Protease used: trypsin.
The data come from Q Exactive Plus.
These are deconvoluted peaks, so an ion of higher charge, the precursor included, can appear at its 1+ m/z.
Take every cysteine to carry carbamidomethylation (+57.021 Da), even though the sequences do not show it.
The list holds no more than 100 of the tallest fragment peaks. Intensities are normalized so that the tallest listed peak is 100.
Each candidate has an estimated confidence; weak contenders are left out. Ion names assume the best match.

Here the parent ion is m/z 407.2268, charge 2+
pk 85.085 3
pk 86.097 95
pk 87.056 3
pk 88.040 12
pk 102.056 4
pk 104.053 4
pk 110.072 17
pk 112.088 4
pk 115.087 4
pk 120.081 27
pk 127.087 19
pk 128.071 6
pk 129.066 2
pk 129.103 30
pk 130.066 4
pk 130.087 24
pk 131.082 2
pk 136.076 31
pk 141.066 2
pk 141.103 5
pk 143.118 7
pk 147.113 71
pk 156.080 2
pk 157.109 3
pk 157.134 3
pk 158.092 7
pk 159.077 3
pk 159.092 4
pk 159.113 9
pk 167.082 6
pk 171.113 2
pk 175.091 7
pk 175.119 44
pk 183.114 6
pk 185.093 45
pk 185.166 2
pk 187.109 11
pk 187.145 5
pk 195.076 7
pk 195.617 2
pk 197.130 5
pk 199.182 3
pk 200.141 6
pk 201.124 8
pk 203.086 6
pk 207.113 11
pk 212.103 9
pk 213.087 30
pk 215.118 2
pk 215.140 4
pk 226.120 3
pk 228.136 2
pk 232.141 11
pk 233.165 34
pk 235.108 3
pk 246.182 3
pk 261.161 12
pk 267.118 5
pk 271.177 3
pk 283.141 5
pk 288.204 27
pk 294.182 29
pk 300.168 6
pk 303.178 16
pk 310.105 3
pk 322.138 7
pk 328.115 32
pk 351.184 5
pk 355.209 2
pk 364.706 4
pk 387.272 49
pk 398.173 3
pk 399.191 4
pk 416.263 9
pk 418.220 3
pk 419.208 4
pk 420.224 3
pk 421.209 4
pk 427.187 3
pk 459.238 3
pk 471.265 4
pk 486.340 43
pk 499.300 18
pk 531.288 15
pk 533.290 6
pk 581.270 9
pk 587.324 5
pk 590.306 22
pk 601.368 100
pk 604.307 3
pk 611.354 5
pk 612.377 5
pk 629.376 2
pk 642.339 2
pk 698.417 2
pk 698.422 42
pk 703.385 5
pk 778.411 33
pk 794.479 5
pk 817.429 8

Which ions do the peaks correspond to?
175.119 y(1), 288.204 y(2), 387.272 y(3), 486.340 y(4), 601.368 y(5), 698.422 y(6), 213.087 b(2), 328.115 b(3), 427.187 b(4), 157.109 y(1)-H2O, 158.092 y(1)-NH3, 271.177 y(2)-NH3, 195.076 b(2)-H2O, 310.105 b(3)-H2O, 88.040 a(1), 185.093 a(2), 399.191 a(4), 86.097 immonium L/I, 112.088 immonium R-NH3

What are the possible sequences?
DPDVVLR
Certainty: firm
Could also be: none close

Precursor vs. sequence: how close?
Calc. m/z 407.2269, error -0.2 ppm.